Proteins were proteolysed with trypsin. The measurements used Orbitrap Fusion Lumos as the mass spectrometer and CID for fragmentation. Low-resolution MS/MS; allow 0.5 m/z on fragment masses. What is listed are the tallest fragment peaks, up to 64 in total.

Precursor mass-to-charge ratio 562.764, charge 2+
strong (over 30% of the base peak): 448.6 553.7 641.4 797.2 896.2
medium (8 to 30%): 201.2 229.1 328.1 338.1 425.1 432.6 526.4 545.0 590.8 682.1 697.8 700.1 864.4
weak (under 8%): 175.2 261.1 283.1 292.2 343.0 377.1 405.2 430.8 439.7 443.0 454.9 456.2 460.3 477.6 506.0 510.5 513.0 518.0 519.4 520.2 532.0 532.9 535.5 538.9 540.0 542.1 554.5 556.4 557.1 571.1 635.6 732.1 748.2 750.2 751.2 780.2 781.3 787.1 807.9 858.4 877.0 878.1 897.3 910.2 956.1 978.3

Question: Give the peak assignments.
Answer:
y6 797.2
p-H2O++ 553.7
y7 896.2
y7++ 448.6
b2 229.1
b3 328.1
a2 201.2
y5 682.1
y3 425.1
y2 338.1
b6 700.1
b4 443.0
b7 787.1
b5 571.1
y6-NH3 780.2
y7 isotope 897.3

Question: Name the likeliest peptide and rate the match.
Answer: DLVDQESYR
Reliability: 0.99

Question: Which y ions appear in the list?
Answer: y2, y3, y5, y6 and y7.

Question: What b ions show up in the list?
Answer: b2, b3, b4, b5, b6 and b7.

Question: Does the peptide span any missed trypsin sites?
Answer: No, none.

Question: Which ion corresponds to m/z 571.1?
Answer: Ion b5 is the peak at m/z 571.1: the first 5 residues (DLVDQ), charge 1+.